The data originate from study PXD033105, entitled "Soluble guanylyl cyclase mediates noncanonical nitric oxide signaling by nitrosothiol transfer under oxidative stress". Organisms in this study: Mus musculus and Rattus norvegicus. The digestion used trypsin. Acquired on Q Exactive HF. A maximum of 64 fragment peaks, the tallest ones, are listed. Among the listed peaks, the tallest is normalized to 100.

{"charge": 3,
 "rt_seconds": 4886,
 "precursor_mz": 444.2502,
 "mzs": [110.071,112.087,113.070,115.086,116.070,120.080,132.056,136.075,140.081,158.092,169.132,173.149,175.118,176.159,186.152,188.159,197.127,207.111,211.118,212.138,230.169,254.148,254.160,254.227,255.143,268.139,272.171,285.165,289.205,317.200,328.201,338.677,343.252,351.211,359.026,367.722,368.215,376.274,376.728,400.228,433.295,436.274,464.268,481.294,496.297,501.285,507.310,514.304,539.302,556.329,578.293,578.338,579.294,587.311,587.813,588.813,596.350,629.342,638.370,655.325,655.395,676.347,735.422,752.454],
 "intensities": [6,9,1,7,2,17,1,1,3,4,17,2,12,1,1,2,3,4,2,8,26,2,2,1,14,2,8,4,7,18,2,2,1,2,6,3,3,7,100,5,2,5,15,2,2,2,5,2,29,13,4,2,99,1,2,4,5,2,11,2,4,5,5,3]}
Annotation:
- y(1), 175.118
- y(2), 272.171
- y(5), 556.329
- y(6), 655.395
- y(6)++, 328.201
- y(7), 752.454
- y(7)++, 376.728
- b(1), 317.200
- b(2), 464.268
- b(3), 579.294
- b(4), 676.347
- y(1)-NH3, 158.092
- y(2)-H2O, 254.160
- y(2)-NH3, 255.143
- y(4)-H2O, 481.294
- y(5)-NH3, 539.302
- y(6)-NH3, 638.370
- y(7)-NH3, 735.422
- y(7)-NH3++, 368.215
- a(1), 289.205
- a(2), 436.274
- internal PV-CO, 169.132
- internal PV, 197.127
- internal PVG, 254.148
- internal GAR, 285.165
- internal PVGARP, 578.338
- imm(R-NH3), 112.087
- imm(F), 120.080
- tag ion, 230.169
Proposed peptide: [TMT6plex]-SFDPVGARPR, high, 99%
Chemical formula: C56[13C]4H96N17[15N]O16
Monoisotopic mass: 1329.7356 Da
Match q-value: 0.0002
Organism: Rattus norvegicus
Order not fixed by the main ion series: G6-R8